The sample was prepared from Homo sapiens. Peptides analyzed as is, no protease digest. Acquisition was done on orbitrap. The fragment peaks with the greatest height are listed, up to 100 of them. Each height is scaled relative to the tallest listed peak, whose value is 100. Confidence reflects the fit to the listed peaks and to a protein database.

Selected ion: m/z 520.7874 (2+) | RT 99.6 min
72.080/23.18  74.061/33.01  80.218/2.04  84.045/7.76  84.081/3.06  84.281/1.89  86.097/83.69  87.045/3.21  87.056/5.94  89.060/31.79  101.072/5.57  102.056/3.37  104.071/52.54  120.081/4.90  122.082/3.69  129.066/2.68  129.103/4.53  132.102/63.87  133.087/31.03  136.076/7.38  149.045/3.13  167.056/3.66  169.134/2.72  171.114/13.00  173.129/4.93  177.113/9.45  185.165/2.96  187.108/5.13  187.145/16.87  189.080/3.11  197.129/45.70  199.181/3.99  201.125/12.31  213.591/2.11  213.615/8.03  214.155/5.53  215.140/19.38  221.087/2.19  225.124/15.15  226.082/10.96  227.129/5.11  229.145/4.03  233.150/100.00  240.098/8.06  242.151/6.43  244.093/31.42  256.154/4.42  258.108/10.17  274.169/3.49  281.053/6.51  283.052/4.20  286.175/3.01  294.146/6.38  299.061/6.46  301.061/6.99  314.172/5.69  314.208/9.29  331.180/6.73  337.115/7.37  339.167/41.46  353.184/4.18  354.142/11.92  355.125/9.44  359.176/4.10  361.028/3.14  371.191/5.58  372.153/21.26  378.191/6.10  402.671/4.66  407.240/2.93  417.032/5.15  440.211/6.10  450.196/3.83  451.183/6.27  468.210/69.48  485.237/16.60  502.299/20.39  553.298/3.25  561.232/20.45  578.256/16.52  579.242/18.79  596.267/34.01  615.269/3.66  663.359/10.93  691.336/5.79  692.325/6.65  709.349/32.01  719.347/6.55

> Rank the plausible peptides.
1. (pyro)-QLNEQLVTL	99%

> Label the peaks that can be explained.
72.080  V immonium
74.061  T immonium
84.045  a(1)
86.097  L/I immonium
87.056  N immonium
101.072  Q immonium
102.056  E immonium
132.102  y(1)
173.129  internal-VT-28
197.129  a(2)
201.125  internal-VT
214.155  internal-QL-28
215.140  y(2)-18
225.124  b(2)
226.082  internal-NE-18
233.150  y(2)
240.098  internal-EQ-18
242.151  internal-QL
244.093  internal-NE
258.108  internal-EQ
314.208  y(3)-18
339.167  b(3)
353.184  internal-EQL-18
354.142  internal-NEQ-18
371.191  internal-EQL
372.153  internal-NEQ
450.196  b(4)-18
451.183  b(4)-17
468.210  b(4)
485.237  internal-LNEQ
578.256  b(5)-18
579.242  b(5)-17
596.267  b(5)
691.336  b(6)-18
692.325  b(6)-17
709.349  b(6)

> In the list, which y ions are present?
y1 and y2.

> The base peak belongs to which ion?
The ion at m/z 233.150 is y(2), corresponding to the last 2 residues (TL), charge 1+.

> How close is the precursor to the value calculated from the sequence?
From the calculated m/z, 520.7848, an error of +5.1 ppm follows.